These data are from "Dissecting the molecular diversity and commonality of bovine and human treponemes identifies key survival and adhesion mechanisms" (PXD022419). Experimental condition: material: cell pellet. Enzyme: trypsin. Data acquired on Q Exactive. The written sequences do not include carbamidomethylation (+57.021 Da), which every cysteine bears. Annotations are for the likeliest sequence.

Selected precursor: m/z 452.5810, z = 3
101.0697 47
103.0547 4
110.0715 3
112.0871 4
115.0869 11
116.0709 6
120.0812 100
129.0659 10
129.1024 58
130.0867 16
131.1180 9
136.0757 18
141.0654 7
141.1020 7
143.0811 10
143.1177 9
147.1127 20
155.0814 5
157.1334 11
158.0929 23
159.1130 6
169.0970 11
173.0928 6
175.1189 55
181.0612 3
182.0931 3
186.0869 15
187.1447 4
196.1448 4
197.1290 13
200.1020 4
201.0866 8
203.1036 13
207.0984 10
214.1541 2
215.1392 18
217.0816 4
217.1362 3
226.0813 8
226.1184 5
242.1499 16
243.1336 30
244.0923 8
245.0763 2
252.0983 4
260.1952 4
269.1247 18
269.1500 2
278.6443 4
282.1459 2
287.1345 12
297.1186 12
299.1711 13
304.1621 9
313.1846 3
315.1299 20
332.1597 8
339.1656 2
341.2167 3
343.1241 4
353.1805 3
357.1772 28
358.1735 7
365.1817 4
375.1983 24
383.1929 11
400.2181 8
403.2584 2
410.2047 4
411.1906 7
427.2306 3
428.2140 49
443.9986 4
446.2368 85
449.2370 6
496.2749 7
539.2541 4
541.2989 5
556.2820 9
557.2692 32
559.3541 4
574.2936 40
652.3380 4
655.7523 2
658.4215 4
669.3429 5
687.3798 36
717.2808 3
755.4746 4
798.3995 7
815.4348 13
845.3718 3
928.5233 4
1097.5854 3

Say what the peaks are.
175.1189  y1
304.1621  y2
375.1983  y3
446.2368  y4
574.2936  y5
687.3798  y6
815.4348  y7
928.5233  y8
243.1336  b2
357.1772  b3
428.2140  b4
541.2989  b5
158.0929  y1-NH3
287.1345  y2-NH3
358.1735  y3-NH3
556.2820  y5-H2O
557.2692  y5-NH3
278.6443  y5-H2O++
339.1656  b3-H2O
410.2047  b4-H2O
411.1906  b4-NH3
215.1392  a2
400.2181  a4
115.0869  internal AA-CO
143.0811  internal AA
173.0928  internal AE-CO
186.0869  internal NA
200.1020  internal QA
201.0866  internal AE
214.1541  internal LQ-CO
226.0813  internal EN-H2O
242.1499  internal LQ
244.0923  internal EN
297.1186  internal ENA-H2O
299.1711  internal NAL
313.1846  internal ALQ
315.1299  internal ENA
427.2306  internal NALQ
101.0697  Q immonium
112.0871  R-NH3 immonium

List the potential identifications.
1) IENALQLQAAER (prob. 0.99)

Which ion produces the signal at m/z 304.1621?
m/z 304.1621 is identified as y2, representing the last 2 residues (ER), charge 1+.

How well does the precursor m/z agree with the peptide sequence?
Theory gives m/z 452.5808; the error is then +0.5 ppm.

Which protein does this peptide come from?
Ion-translocating oxidoreductase complex subunit E (rnfE, A0A0B7GRE1, Treponema phagedenis), residues 204 to 215.